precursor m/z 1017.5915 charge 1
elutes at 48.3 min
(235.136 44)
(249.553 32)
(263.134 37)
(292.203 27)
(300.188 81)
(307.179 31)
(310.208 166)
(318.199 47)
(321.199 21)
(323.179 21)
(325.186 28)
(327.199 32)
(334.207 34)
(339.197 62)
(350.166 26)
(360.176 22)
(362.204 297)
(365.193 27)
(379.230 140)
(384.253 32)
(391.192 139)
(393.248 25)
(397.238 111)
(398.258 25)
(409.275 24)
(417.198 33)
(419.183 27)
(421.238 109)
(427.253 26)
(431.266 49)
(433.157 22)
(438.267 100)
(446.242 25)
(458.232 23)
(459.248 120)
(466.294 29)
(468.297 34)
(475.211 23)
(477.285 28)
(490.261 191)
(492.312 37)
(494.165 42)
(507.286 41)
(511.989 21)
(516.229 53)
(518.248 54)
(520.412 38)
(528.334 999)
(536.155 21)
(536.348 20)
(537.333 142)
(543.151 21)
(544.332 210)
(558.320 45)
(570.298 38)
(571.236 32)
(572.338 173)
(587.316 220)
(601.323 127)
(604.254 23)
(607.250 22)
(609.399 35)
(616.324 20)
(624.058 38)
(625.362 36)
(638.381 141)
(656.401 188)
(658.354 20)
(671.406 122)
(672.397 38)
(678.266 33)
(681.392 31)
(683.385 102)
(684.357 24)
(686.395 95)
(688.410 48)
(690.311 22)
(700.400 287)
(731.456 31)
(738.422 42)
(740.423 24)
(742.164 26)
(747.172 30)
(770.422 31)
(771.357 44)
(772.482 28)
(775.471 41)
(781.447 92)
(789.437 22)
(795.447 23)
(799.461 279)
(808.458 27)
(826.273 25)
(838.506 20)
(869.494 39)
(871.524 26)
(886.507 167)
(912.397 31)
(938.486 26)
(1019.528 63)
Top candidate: VYVQPIVSL
Confidence: 0.99
Competing matches: none
Molecular formula: C49H80N10O13
Calculated mass: 1016.5906 Da
Intensity explained: 55%
Cleavages seen: 7 of 8
Organism: Homo sapiens
Matched peaks:
- a_2, 235.14
- b_2, 263.13
- y_3-H2O, 300.19
- int PIV, 310.21
- y_3, 318.20
- int VQP, 325.19
- a_3, 334.21
- int QPI, 339.20
- b_3, 362.20
- int YVQ, 391.19
- int PIVS, 397.24
- int VQPI, 438.27
- b_4, 490.26
- y_5, 528.33
- b_5-NH3, 570.30
- b_5, 587.32
- y_6-H2O, 638.38
- y_6, 656.40
- a_6, 672.40
- b_6-NH3, 683.39
- b_6, 700.40
- y_7-NH3, 738.42
- b_7-H2O, 781.45
- b_7, 799.46
- b_8, 886.51

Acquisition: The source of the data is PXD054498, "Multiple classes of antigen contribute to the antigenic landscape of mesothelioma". Organism(s): Homo sapiens. Conditions of this sample: material: pleural effusion cells; clinical group: epithelioid malignant pleural mesothelioma; extract: HLA class I peptides (W6/32 immunoprecipitation). No protease step here; the peptides were measured undigested. Source instrument: Bruker Daltonics timsTOF series.